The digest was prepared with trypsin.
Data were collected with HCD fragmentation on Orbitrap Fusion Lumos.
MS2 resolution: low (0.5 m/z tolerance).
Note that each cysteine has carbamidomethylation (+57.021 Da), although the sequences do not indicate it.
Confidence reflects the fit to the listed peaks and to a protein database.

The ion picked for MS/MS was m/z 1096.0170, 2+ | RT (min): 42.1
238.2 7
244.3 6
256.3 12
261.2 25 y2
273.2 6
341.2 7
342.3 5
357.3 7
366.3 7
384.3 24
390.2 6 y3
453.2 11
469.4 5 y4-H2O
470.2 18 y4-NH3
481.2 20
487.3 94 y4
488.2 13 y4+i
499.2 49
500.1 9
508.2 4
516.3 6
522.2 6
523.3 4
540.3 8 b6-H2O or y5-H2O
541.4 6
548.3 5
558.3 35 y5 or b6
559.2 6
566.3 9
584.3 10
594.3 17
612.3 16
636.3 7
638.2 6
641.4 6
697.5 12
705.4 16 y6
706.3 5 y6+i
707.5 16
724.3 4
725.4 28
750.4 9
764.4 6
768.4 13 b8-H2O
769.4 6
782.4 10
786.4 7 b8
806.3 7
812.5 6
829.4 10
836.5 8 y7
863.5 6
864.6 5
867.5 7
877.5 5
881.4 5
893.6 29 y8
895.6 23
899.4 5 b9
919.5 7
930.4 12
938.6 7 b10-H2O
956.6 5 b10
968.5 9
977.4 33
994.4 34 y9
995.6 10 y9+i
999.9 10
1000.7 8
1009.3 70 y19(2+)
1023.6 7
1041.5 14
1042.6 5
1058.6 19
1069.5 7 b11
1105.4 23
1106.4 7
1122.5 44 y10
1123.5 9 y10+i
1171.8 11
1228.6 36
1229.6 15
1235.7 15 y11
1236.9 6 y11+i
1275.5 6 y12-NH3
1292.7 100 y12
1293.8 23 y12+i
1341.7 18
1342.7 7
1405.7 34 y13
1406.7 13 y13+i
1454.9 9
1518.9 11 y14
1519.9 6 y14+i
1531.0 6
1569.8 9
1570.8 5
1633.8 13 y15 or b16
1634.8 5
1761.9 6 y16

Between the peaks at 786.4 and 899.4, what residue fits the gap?
Between the peaks lies a gap of 113.0, matching leucine or isoleucine (L/I), for which the residue mass is 113.1.

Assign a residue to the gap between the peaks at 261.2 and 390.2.
The gap amounts to 129.0; the matching residue is glutamate (E) at residue mass 129.0.

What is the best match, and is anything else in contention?
1) SSPGTQDLLGIQTGMM[Oxidation]APENK (high)
2) SSPGTQDLLGIQTGM[Oxidation]MAPENK (very low)
These differ only in where the modification sits.